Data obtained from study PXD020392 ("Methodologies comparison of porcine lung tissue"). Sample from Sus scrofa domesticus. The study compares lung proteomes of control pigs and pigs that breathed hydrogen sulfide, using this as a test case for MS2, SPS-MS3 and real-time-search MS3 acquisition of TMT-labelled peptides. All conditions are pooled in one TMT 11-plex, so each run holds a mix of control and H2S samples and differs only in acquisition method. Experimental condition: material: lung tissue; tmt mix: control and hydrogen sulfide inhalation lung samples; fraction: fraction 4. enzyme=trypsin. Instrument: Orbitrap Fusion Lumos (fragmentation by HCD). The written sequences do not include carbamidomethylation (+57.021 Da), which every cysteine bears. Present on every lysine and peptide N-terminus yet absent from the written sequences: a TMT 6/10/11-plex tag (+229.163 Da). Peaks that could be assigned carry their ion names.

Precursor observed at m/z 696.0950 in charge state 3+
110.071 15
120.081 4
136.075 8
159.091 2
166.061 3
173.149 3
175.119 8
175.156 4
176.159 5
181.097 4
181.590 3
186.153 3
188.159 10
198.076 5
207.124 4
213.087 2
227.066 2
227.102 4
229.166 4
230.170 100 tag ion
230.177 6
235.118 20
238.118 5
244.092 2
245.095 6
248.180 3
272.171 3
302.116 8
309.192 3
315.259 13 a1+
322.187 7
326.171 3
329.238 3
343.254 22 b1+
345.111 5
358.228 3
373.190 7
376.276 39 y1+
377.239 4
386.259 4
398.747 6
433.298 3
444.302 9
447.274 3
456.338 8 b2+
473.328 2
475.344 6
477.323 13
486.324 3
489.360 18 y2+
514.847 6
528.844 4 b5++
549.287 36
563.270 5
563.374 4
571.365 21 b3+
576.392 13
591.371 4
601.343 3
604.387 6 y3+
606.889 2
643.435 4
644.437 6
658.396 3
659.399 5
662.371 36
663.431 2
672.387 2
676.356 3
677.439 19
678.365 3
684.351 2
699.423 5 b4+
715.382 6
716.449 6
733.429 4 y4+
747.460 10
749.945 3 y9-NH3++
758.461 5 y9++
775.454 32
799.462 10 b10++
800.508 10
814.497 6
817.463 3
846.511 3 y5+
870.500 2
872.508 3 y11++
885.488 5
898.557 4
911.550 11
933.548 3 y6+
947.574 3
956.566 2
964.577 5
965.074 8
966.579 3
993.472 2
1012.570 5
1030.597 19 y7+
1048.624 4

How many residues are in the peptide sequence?
Its length is 12 residues.

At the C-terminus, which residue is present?
K (lysine).

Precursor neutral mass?
Neutral mass = 3 × (m/z − 1.00728) = 2085.263 Da.

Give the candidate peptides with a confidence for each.
LLDQKPSLEDLK [0.99]

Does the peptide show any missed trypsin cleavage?
None were missed.